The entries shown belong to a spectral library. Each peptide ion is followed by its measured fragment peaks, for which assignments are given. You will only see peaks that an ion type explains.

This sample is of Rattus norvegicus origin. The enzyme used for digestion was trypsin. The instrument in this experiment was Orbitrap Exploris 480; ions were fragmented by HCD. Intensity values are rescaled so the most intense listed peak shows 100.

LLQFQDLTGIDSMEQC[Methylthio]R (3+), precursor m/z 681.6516
120.081	100	immonium F
175.119	13	y1
199.180	19	a2
227.176	14	b2
282.109	7	y4-H2O^2
338.208	13	b3-NH3
355.235	7	b3
435.150	7	y3-NH3
452.177	9	y3
581.215	28	y4
712.256	12	y5
745.400	13	b6
799.290	30	y6
914.315	51	y7
1185.492	9	y10
Confidence: very high

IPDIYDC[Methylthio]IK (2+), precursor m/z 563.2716
129.102	16	y1-H2O
130.086	11	y1-NH3
136.076	12	immonium Y
147.113	28	y1
183.149	14	a2
185.092	10	int(PD-CO)
201.123	5	int(DI-CO)
211.145	7	b2
213.087	31	int(PD)
229.119	3	int(DI)
260.198	4	y2
298.177	2	a3
326.171	16	b3
409.193	10	y3
428.097	3	int(YDC[Methylthio])
497.727	5	y8-H2O^2
506.727	100	y8^2
524.220	8	y4
604.259	10	int(PDIYD)
687.283	25	y5
753.260	6	int(PDIYDC[Methylthio])
800.364	26	y6
915.395	55	y7
1012.449	49	y8
Confidence: very high